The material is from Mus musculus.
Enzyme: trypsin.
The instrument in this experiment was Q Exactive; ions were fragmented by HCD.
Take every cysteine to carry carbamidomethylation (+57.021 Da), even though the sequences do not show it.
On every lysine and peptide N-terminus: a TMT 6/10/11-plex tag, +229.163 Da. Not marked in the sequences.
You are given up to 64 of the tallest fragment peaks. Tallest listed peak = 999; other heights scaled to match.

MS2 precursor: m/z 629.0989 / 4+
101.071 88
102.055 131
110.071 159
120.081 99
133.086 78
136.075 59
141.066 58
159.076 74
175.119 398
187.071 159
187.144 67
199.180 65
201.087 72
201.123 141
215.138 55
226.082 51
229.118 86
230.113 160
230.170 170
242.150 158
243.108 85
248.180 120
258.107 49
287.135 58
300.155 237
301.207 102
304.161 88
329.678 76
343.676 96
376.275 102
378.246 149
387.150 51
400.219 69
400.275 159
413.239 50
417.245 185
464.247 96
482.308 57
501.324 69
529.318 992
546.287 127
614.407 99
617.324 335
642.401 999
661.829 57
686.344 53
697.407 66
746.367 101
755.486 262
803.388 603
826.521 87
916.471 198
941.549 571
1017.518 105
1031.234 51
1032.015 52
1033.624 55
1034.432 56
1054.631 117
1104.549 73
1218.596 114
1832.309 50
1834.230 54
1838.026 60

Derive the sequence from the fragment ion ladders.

Precursor neutral mass is 2512.366 Da (m/z 629.0989, charge state 4+).

y series read C-terminus first; origin at water plus a proton (19.018):
y1 175.119: +156.101 = R
y2 304.161: +129.042 = E
y3 417.245: +113.084 = L/I
y4 546.287: +129.042 = E
y5 617.324: +71.037 = A
y6 746.367: +129.043 = E
y7 803.388: +57.021 = G
y8 916.471: +113.083 = L/I
y9 1017.518: +101.047 = T
y10 1104.549: +87.031 = S
y11 1218.596: +114.047 = N
MH+ - last y ion: 1294.78 = an open gap

Beginning at a proton (1.007), read the b ions from the N-terminus:
b1 301.207: +300.200 = A with the terminal +229.16
b2 400.275: +99.068 = V
b3 529.318: +129.043 = E
b4 642.401: +113.083 = L/I
b5 755.486: +113.085 = L/I
b6 826.521: +71.035 = A
b7 941.549: +115.028 = D
b8 1054.631: +113.082 = L/I

b 1054.631 plus y 1218.596 differs from the neutral mass plus two protons by 241.15 = a gap that could be L/I + Q

These singly charged ions give only part of the sequence: AVELLADL<gap 241.15>NSTLGEAELER. Mass does not tell L from I, so L stands for either.

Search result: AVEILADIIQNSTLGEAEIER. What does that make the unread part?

IQ accounts for the 241.15 gap (calc. 241.143).
Total: 2512.359 Da calculated, 2512.366 Da from the precursor.

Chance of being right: 0.99
Fragment matches: 101.071 imm Q | 102.055 imm E | 159.076 int. AD-CO | 175.119 y1 | 187.071 int. AD | 187.144 int. TL-CO | 201.087 int. EA | 201.123 int. VE-CO | 215.138 int. TL | 229.118 int. VE | 230.170 whole tag | 242.150 int. IQ | 243.108 int. QN | 258.107 int. GEA | 287.135 y2-NH3 | 300.155 int. LAD | 301.207 b1 | 304.161 y2 | 387.150 int. GEAE | 400.219 y3-NH3 | 400.275 b2 | 413.239 int. ILAD | 417.245 y3 | 501.324 a3 | 529.318 b3 | 546.287 y4 | 614.407 a4 | 617.324 y5 | 642.401 b4 | 746.367 y6 | 755.486 b5 | 803.388 y7 | 826.521 b6 | 916.471 y8 | 941.549 b7 | 1017.518 y9 | 1054.631 b8 | 1104.549 y10 | 1218.596 y11